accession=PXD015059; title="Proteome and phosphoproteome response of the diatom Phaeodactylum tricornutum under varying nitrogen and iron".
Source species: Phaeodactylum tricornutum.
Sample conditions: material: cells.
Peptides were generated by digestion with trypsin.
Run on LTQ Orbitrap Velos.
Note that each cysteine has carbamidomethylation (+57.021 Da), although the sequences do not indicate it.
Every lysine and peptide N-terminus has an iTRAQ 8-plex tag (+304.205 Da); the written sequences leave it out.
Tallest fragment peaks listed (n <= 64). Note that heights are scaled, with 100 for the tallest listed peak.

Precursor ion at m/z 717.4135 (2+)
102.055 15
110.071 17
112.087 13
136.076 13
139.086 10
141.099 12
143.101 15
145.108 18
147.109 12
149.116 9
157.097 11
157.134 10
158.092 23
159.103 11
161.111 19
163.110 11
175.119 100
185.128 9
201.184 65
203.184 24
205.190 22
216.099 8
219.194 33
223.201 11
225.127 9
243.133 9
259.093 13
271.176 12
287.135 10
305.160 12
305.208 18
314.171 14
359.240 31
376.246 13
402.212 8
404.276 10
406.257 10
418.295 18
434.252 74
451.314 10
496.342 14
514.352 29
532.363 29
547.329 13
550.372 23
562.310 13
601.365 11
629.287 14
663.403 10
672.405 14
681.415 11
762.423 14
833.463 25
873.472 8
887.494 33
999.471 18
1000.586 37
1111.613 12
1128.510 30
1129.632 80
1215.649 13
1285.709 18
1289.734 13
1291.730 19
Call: ELSQALEALR
Assignment confidence: confident
Formula: C55[13C]7H108N17[15N]O20 | Cleavages seen: 6 of 9 | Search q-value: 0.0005 | Measured neutral mass: 1432.812 Da
What each peak is: 102.055 = imm(E); 112.087 = imm(R-NH3); 158.092 = y1-NH3; 175.119 = y1; 271.176 = y2-NH3; 287.135 = int SQA; 314.171 = int ALE; 359.240 = y3; 406.257 = a1; 434.252 = b1; 547.329 = b2; 601.365 = y5; 672.405 = y6; 762.423 = b4; 833.463 = b5; 887.494 = y8; 1000.586 = y9